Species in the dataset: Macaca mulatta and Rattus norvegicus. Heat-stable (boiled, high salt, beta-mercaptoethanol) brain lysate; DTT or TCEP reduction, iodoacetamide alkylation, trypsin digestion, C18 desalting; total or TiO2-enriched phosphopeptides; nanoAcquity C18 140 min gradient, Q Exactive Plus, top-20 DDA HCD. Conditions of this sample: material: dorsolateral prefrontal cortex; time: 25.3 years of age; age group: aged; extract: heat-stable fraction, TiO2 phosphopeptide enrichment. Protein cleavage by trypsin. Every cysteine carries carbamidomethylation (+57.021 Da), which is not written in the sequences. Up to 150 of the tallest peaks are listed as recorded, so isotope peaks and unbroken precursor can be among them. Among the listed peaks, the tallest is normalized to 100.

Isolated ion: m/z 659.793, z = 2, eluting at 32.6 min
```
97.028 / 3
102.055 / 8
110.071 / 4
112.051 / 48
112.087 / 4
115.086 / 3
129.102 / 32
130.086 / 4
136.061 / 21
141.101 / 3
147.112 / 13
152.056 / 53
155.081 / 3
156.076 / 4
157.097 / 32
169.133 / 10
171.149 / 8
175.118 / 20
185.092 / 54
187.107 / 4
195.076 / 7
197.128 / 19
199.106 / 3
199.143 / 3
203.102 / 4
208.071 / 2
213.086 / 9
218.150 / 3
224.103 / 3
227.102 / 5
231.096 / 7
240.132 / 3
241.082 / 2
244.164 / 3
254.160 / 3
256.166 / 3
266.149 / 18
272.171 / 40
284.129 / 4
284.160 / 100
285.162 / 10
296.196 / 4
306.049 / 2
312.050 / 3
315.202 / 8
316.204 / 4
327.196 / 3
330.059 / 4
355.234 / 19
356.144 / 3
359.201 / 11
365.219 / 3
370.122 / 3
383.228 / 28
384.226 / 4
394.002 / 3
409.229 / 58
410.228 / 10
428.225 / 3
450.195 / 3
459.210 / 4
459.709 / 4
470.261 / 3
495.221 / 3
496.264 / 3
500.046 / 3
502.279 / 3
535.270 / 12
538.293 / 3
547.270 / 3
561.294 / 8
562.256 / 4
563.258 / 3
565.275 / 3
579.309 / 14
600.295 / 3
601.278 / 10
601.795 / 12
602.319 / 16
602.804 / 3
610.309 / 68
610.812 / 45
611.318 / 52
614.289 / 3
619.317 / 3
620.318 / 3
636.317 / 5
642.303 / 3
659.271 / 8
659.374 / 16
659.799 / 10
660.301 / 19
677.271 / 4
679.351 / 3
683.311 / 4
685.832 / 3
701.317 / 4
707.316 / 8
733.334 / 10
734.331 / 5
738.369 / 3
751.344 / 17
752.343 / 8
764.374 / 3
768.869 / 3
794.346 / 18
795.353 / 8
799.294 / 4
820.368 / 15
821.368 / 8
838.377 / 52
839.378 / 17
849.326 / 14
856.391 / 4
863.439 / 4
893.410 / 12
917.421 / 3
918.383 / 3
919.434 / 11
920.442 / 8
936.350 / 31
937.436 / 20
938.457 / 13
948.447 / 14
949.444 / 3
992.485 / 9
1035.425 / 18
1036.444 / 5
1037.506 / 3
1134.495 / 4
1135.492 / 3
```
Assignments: y1 +K 147.11, y2 +P 244.16, y5 +DHT[+79.9663] 677.27, y8 +VCV 1035.43, y9 +V 1134.50, b2 +SP 185.09, b3 +V 284.16, b4 +V 383.23, y1-H2O 129.10, y1-NH3 130.09, y7-H3PO4 838.38, b3-H2O 266.15, b4-H2O 365.22, a2 157.10, a3 256.17, a4 355.23, precursor++ 659.80, int. PVV 296.20, imm(H) 110.07, b3 isotope 285.16, y7-H3PO4 isotope 839.38, y9 isotope 1135.49
Possible identities:
1) SPVVCVDHT[+79.9663]PK: 90%
Calculated monoisotopic mass: 1317.5788 Da; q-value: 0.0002; Taxon: Macaca mulatta